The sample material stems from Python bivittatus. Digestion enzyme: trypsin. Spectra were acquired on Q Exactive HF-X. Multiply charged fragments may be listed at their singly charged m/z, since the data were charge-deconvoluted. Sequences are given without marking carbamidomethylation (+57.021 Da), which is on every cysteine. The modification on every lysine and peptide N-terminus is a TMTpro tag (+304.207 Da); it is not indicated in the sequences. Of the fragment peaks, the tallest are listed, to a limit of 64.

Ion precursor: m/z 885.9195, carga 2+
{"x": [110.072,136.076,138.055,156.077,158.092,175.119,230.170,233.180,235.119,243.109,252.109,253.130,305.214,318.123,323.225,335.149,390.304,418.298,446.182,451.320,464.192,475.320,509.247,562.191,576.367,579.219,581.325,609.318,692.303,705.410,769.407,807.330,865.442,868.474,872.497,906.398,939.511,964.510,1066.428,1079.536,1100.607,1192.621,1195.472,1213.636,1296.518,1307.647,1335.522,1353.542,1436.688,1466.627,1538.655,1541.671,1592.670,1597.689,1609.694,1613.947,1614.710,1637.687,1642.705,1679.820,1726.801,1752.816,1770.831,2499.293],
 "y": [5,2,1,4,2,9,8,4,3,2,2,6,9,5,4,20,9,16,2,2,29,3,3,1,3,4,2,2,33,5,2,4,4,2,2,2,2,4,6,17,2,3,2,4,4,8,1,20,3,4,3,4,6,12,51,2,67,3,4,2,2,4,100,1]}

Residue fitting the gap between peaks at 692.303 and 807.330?
The distance between the peaks is 115.027, which fits the residue mass of aspartate (D), 115.027.

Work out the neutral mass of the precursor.
(m/z − 1.00728) × 2 = 1769.824 Da.

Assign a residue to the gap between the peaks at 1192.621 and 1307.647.
Subtraction gives 115.026, which matches the residue mass of aspartate (D) (115.027).

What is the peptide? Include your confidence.
IGTECVDIDECR [99%]

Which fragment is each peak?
{"parent": 1770.831, "y5": 692.303, "y3": 464.192, "y11": 1353.542, "y2": 335.149, "b7": 1079.536, "b1": 418.298, "y1": 175.119, "a1": 390.304, "cleaved tag": 305.214, "b9": 1307.647, "y8": 1066.428, "b4": 705.410, "y2-NH3": 318.123, "b5": 865.442, "y4": 579.219, "y10": 1296.518, "b6": 964.510, "y6": 807.330, "b10": 1436.688, "b3": 576.367, "b2": 475.320, "b8": 1192.621, "y1-NH3": 158.092, "y9": 1195.472, "y3-H2O": 446.182, "y7": 906.398, "y11-H2O": 1335.522, "y4-NH3": 562.191}